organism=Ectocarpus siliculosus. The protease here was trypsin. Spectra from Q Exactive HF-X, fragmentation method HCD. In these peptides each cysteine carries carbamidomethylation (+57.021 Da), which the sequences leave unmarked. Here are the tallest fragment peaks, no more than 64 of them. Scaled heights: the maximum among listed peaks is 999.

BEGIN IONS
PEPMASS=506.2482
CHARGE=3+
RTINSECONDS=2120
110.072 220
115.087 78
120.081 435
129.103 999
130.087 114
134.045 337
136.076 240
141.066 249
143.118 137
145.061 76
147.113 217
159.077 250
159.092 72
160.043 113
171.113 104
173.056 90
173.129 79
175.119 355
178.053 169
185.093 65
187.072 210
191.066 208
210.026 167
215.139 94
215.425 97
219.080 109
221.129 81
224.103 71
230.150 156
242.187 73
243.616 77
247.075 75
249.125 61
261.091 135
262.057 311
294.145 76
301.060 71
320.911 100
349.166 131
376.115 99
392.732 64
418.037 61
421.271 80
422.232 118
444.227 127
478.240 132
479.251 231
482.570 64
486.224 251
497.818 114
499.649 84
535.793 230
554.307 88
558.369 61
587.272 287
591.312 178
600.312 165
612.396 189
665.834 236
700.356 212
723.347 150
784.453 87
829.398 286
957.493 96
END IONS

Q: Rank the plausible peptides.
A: {"ADMELKEITHCR(+14.02)": "confident"}

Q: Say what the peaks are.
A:
* 110.072 = H immonium
* 159.077 = a2
* 187.072 = b2
* 243.616 = y3++
* 349.166 = y2
* 376.115 = int(DME)
* 444.227 = y10+++
* 479.251 = y7++
* 482.570 = y11+++
* 486.224 = y3
* 535.793 = y8++
* 587.272 = y4
* 591.312 = y9-H2O++
* 600.312 = y9++
* 665.834 = y10++
* 700.356 = y5
* 723.347 = y11++
* 829.398 = y6
* 957.493 = y7